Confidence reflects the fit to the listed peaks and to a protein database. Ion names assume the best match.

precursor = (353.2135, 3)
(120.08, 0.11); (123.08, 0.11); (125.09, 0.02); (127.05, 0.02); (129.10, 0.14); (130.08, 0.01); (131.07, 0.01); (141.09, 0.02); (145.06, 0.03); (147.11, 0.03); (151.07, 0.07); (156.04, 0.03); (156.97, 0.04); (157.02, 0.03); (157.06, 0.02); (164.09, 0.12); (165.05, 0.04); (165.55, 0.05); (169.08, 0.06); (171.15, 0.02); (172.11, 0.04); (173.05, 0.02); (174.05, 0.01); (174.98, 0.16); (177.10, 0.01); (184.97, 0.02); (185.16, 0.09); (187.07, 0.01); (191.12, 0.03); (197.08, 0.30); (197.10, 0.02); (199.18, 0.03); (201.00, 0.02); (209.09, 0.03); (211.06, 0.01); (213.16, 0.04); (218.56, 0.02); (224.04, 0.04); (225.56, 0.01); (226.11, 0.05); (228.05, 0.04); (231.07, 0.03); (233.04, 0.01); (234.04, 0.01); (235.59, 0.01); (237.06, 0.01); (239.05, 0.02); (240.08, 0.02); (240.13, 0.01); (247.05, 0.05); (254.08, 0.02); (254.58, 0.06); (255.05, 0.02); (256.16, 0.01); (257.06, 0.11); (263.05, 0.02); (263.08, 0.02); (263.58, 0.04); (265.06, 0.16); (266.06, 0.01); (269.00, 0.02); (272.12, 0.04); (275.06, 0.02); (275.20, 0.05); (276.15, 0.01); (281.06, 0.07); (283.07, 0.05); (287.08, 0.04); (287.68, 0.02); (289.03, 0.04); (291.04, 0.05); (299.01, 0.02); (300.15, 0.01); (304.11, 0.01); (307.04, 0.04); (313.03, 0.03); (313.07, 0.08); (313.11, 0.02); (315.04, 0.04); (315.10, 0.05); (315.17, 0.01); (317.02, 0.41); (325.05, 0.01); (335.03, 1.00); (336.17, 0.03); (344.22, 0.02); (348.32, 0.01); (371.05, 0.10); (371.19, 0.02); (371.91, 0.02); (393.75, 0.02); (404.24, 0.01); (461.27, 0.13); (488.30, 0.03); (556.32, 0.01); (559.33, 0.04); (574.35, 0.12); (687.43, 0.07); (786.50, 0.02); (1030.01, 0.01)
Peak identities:
y1 +K	147.11
y2 +K	275.20
y3 +E	404.24
y4 +G	461.27
y5 +I	574.35
y5 2+	287.68
y6 +L	687.43
y6 2+	344.22
y7 +V	786.50
y7 2+	393.75
b2 +DG	173.05
b3 +V	272.12
b4 +V	371.19
y1-H2O	129.10
y1-NH3	130.08
a2	145.06
First choice: DGVVLIGEKK
Match confidence: probable
Not ruled out: none found
Modifications: none | Chemical formula: C47H84N12O15 | Calculated monoisotopic mass: 1056.6179 Da | Error: +0.7 ppm | Matched intensity: 14% | Backbone bonds with an ion: 8 of 9 | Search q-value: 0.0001 | Protein: Proteasome subunit alpha type-4-A (PAC1, O81148) | Protein positions: 41-50 | Observed mass: 1056.619 Da

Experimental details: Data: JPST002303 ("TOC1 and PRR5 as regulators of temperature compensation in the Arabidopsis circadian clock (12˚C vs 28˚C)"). The origin of the sample is Arabidopsis thaliana. The digestion used trypsin. Fragmentation: HCD; instrument: Orbitrap Exploris 480.